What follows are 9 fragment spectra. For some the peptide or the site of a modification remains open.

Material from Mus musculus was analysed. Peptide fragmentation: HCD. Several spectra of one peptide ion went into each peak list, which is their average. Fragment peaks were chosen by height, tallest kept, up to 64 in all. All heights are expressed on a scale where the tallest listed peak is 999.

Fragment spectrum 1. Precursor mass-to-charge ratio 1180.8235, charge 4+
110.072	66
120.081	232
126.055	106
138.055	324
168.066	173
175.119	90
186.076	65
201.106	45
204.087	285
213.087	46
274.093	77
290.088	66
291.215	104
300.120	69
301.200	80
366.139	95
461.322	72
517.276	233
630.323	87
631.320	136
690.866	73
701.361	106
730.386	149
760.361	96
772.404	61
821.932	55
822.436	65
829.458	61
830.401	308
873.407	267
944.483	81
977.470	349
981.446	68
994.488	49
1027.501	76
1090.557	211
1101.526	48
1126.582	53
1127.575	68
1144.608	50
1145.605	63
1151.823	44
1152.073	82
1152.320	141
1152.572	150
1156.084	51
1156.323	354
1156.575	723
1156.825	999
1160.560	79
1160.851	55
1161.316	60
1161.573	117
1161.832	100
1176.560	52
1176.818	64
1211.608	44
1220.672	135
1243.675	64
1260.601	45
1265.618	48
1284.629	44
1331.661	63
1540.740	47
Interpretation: (itraq4)-GVTDNVVDTVVHYVPLPRLS(ph)LMEPESEFRDIDNPSAEAER
Estimated confidence: tentative, 60%
Also possible: (itraq4)-GVTDNVVDTVVHY(ph)VPLPRLSLMEPESEFRDIDNPSAEAER [doubtful, 15%]; (itraq4)-GVTDNVVDTVVHYVPLPRLSLMEPES(ph)EFRDIDNPSAEAER [doubtful, 10%]
Peak identities for the first candidate:
175.12,y1
873.41,y8
1101.53,y10
760.36,y13^2
981.45,y17^2
301.20,b2
517.28,b4
631.32,b5
730.39,b6
829.46,b7
944.48,b8
1144.61,b10
1243.68,b11
690.87,b12^2
772.40,b13^2
821.93,b14^2
1126.58,b10-H2O
1127.58,b10-NH3
1156.32,prec-H3PO4^4
1176.56,prec-NH3^4
110.07,H immonium
120.08,F immonium
822.44,b14^2 M+1
1145.61,b10 M+1
1156.58,prec-H3PO4^4 M+1
1156.83,prec-H3PO4^4 M+2
1176.82,prec-NH3^4 M+1

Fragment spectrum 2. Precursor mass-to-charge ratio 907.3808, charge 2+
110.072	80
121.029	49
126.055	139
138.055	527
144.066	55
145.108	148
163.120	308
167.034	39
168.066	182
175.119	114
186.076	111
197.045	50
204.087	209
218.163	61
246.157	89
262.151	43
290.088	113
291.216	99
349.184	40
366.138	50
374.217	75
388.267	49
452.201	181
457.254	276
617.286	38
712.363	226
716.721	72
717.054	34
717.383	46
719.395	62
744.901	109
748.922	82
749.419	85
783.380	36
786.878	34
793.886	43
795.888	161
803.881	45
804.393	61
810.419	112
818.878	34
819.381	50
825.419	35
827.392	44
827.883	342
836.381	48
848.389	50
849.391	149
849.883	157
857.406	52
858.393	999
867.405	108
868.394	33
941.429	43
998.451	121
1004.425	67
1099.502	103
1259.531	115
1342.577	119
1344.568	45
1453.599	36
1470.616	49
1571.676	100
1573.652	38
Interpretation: (itraq4)-TQT(ph)C(cam)TGGGDYSLSSR
Estimated confidence: confident, 99%
Peak identities:
175.12,y1
262.15,y2
349.18,y3
712.36,y6
827.39,y7
941.43,y9
998.45,y10
1099.50,y11
1259.53,y12
246.16,b1
374.22,b2
1342.58,y13-H3PO4
1470.62,y14-H3PO4
457.25,b3-H3PO4
617.29,b4-H3PO4
1004.43,b9-H3PO4
218.16,a1
858.39,prec-H3PO4^2
145.11,whole tag

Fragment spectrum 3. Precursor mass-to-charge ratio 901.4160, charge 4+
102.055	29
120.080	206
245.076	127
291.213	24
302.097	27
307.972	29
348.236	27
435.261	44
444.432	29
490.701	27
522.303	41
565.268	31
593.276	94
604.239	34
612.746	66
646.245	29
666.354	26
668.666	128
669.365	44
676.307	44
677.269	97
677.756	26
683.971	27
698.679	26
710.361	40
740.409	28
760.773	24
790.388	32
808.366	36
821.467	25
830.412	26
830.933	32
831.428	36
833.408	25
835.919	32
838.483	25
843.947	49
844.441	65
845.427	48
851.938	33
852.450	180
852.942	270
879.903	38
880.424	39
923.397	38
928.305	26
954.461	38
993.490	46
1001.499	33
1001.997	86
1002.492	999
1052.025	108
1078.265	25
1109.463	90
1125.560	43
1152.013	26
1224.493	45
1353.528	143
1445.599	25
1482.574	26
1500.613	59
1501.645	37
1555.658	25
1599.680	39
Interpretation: (itraq4)-AS(ph)PITNDGEDEFVPSDGLDK(itraq4)DEYAFSSGK(itraq4)
Estimated confidence: confident, 98%
Peak identities:
291.21,y1
348.24,y2
435.26,y3
522.30,y4
669.37,y5
740.41,y6
710.36,y10^2
852.94,y13^2
1002.49,y16^2
668.67,y16^3
1052.03,y17^2
1125.56,y18^2
593.28,b4
808.37,b6
923.40,b7
1109.46,b9
1224.49,b10
1353.53,b11
1500.61,b12
1599.68,b13
565.27,y9-H2O^2
843.95,y13-H2O^2
844.44,y13-NH3^2
993.49,y16-H2O^2
676.31,b5-H2O
1482.57,b12-H2O
245.08,internal ED
302.10,internal DGE
102.06,E immonium
120.08,F immonium

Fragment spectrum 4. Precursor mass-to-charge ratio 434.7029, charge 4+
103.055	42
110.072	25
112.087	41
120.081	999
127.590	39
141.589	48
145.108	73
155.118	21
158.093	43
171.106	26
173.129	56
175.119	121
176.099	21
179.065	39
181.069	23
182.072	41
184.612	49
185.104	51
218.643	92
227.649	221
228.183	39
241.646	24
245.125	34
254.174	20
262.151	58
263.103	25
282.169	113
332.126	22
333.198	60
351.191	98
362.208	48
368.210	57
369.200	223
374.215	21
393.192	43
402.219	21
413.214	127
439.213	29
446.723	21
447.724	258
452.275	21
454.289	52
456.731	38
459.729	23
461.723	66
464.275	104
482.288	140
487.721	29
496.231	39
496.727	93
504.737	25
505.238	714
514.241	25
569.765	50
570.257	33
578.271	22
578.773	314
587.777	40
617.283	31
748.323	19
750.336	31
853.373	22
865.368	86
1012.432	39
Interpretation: (itraq4)-HSLFDS(ph)C(cam)K(itraq4)MSR
Estimated confidence: confident, 99%
Peak identities:
175.12,y1
262.15,y2
393.19,y3
333.20,y4^2
413.21,y5^2
282.17,b1
141.59,b1^2
369.20,b2
185.10,b2^2
482.29,b3
241.65,b3^2
158.09,y1-NH3
245.13,y2-NH3
447.72,y6-H3PO4^2
505.24,y7-H3PO4^2
578.77,y8-H3PO4^2
351.19,b2-H2O
176.10,b2-H2O^2
464.28,b3-H2O
254.17,a1
454.29,a3
263.10,internal FD
110.07,H immonium
112.09,R-NH3 immonium
120.08,F immonium
145.11,whole tag

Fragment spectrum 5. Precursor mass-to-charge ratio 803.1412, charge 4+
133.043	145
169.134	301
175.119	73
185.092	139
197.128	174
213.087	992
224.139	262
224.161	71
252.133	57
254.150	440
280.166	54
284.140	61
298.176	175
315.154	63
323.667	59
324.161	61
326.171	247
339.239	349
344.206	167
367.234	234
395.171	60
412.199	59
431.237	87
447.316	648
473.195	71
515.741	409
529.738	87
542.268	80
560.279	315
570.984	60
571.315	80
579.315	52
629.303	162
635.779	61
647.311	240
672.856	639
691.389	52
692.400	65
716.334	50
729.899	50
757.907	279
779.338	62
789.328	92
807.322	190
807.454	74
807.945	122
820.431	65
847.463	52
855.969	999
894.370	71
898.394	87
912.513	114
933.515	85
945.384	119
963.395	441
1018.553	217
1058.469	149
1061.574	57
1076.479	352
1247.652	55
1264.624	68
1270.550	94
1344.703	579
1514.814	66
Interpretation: (itraq4)-GAASESC(cam)SS(ph)LPDIPVGLPWQLEEDK(itraq4)R
Estimated confidence: fairly confident, 85%
Also possible: (itraq4)-GAASESC(cam)S(ph)SLPDIPVGLPWQLEEDK(itraq4)R [doubtful, 10%]
Peak identities for the first candidate:
175.12,y1
447.32,y2
224.16,y2^2
691.39,y4
820.43,y5
933.52,y6
1061.57,y7
1247.65,y8
1344.70,y9
672.86,y9^2
1514.81,y11
757.91,y11^2
855.97,y13^2
570.98,y13^3
912.51,y14^2
1018.55,y16^2
344.21,b3
431.24,b4
560.28,b5
647.31,b6
894.37,b8
847.46,y13-NH3^2
542.27,b5-H2O
629.30,b6-H2O
789.33,b7-H2O
963.40,b9-H3PO4
1076.48,b10-H3PO4
169.13,internal PV-CO
185.09,internal PD-CO
197.13,internal PV
213.09,internal PD
254.15,internal PVG
284.14,internal PW
326.17,internal LPD
367.23,internal IPVG
412.20,internal PWQ
579.32,internal PDIPVG
133.04,C(cam) immonium
571.32,y13^3 M+1

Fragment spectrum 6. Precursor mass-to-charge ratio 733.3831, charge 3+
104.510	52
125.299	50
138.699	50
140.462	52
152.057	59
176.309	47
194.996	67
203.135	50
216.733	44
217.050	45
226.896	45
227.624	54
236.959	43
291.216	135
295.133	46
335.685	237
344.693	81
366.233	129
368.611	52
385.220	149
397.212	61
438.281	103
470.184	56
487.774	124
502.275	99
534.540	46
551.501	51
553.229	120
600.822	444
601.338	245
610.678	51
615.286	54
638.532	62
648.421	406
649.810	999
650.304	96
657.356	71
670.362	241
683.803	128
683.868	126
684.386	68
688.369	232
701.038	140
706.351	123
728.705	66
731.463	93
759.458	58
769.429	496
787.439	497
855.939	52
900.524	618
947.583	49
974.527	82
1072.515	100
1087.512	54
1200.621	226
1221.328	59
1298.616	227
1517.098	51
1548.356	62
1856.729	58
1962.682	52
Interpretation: (itraq4)-QTQVSVLPEGGET(ph)PLFK(itraq4)
Estimated confidence: confident, 98%
Peak identities:
291.22,y1
438.28,y2
648.42,y4
1072.52,y8
1298.62,y10
649.81,y10^2
706.35,y11^2
502.28,b3
601.34,b4
688.37,b5
787.44,b6
900.52,b7
731.46,y5-H3PO4
366.23,y5-H3PO4^2
974.53,y8-H3PO4
487.77,y8-H3PO4^2
1200.62,y10-H3PO4
600.82,y10-H3PO4^2
657.36,y11-H3PO4^2
670.36,b5-H2O
769.43,b6-H2O
397.21,internal LPEG
470.18,internal PEGGE
650.30,y10^2 M+1

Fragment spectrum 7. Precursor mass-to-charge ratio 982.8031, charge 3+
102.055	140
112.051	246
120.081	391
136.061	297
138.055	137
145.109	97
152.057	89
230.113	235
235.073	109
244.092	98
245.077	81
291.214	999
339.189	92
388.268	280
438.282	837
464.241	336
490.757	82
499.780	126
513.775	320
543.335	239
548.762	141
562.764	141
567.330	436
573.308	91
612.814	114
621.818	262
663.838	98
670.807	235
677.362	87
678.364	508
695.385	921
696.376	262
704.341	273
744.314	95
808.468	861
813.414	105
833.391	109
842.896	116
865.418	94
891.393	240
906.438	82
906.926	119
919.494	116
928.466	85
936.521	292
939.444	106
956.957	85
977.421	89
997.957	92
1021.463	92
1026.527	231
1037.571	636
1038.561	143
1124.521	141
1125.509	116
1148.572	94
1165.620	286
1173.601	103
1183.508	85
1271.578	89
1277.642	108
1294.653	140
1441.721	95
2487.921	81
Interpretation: (itraq4)-RIEGGSS(ph)NVFSM(ox)FEQTQIQEFK(itraq4)
Estimated confidence: tentative, 60%
Also possible: (itraq4)-RIEGGS(ph)SNVFSM(ox)FEQTQIQEFK(itraq4) [doubtful, 35%]
Peak identities for the first candidate:
291.21,y1
438.28,y2
567.33,y3
695.39,y4
808.47,y5
936.52,y6
1037.57,y7
1165.62,y8
1294.65,y9
1441.72,y10
543.34,b3
1124.52,b9
562.76,b9^2
1271.58,b10
891.39,b14^2
677.36,y4-H2O
678.36,y4-NH3
339.19,y4-H2O^2
919.49,y6-NH3
1277.64,y9-NH3
464.24,b8-H3PO4^2
1026.53,b9-H3PO4
513.78,b9-H3PO4^2
1173.60,b10-H3PO4
670.81,b11-H2O^2
704.34,b12-H3PO4^2
744.31,b12-H2O^2
906.44,b15-H3PO4^2
956.96,b16-H3PO4^2
230.11,internal QT
235.07,internal SM(ox)
244.09,internal EGG
102.06,E immonium
120.08,F immonium
145.11,whole tag
696.38,y4 M+1
906.93,b15-H3PO4^2 M+1
1038.56,y7 M+1
1125.51,b9 M+1

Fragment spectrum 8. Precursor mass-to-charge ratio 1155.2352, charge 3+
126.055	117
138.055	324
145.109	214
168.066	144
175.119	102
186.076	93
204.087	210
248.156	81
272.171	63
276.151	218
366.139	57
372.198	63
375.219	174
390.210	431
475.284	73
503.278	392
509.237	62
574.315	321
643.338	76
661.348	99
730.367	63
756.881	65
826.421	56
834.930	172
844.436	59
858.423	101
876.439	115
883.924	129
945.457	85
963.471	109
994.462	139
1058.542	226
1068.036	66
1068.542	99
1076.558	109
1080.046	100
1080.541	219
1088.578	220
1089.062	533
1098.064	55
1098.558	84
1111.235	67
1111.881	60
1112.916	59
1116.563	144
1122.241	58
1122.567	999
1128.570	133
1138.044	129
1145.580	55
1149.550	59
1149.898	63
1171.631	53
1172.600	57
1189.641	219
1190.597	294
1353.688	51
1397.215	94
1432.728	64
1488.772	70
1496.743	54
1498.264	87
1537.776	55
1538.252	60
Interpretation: (itraq4)-MVQASSQSLLPPAQDRPRS(ph)PVPSAFSDQSR
Estimated confidence: confident, 99%
Peak identities:
175.12,y1
390.21,y3
994.46,y9
883.92,y15^2
1138.04,y20^2
276.15,b1
375.22,b2
503.28,b3
574.32,b4
661.35,b5
876.44,b7
963.47,b8
1076.56,b9
1189.64,b10
372.20,y3-H2O
756.88,y14-H3PO4^2
834.93,y15-H3PO4^2
643.34,b5-H2O
730.37,b6-H2O
858.42,b7-H2O
945.46,b8-H2O
1058.54,b9-H2O
1171.63,b10-H2O
1088.58,b19-H3PO4^2
1128.57,b19-H2O^2
1488.77,b27-H3PO4^2
248.16,a1
475.28,a3
509.24,internal PPAQD
145.11,whole tag
1089.06,b19-H3PO4^2 M+1

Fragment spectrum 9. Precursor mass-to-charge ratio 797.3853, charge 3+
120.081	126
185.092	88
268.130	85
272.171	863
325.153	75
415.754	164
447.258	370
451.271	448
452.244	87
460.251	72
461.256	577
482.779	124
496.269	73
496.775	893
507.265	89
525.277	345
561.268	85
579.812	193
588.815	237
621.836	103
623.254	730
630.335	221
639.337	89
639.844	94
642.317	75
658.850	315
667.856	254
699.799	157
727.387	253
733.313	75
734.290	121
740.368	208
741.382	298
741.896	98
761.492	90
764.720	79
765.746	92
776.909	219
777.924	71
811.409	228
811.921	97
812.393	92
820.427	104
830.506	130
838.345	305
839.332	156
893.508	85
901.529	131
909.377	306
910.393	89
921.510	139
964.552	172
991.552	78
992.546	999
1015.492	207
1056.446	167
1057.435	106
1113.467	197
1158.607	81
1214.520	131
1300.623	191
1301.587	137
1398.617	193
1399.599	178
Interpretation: (itraq4)-K(itraq4)LSGSC(cam)APSTGFASQPSS(ph)PR
Estimated confidence: fairly confident, 95%
Peak identities:
272.17,y2
623.25,y5
838.35,y7
909.38,y8
1056.45,y9
1113.47,y10
1214.52,y11
1301.59,y12
1398.62,y13
699.80,y13^2
761.49,b5
921.51,b6
461.26,b6^2
992.55,b7
496.78,b7^2
588.82,b9^2
639.34,b10^2
667.86,b11^2
741.38,b12^2
776.91,b13^2
820.43,b14^2
525.28,y5-H3PO4
733.31,y6-H2O
734.29,y6-NH3
740.37,y7-H3PO4
811.41,y8-H3PO4
1015.49,y10-H3PO4
1300.62,y13-H3PO4
452.24,b6-H2O^2
1158.61,b9-H2O
579.81,b9-H2O^2
630.34,b10-H2O^2
658.85,b11-H2O^2
811.92,b14-NH3^2
893.51,a6
964.55,a7
764.72,prec-H3PO4^3
185.09,internal PS
561.27,internal PSTGFA
120.08,F immonium
639.84,b10^2 M+1
910.39,y8 M+1
1057.44,y9 M+1
1399.60,y13 M+1